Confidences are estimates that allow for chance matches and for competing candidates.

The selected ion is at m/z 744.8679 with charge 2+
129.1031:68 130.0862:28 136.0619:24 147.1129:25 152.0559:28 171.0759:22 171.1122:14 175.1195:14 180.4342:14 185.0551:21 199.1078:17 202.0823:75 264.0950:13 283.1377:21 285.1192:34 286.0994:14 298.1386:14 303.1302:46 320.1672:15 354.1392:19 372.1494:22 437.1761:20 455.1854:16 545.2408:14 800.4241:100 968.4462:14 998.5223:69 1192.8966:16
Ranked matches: {"SNTSTPTPNASNGIK": 0.90}
Elemental formula: C60H101N19O25 | Error: -0.2 ppm | Explained intensity: 68% | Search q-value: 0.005 | From protein: Replication termination factor 2 (ALT_2983, A0AAN4T9D5) | Precursor neutral mass: 1487.721 Da | Residues the ladder does not order: S1-N2, S4-T5, P6-T7, P8-I14
Labelled peaks:
  147.1129 y1+ +K
  800.4241 y8+
  998.5223 y10+ +PT
  202.0823 b2+ +SN
  303.1302 b3+ +T
  129.1031 y1-H2O+
  130.0862 y1-NH3+
  185.0551 b2-NH3+
  285.1192 b3-H2O+
  372.1494 b4-H2O+
  171.1122 internal GI
  199.1078 internal TP
  283.1377 internal PNA

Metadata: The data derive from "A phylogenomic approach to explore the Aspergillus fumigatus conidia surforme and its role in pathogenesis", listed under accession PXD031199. Conditions of this sample: material: conidial surface peptides (trypsin shaving); medium: potato dextrose agar. Proteolysis was carried out with trypsin. Which instrument? Q Exactive HF.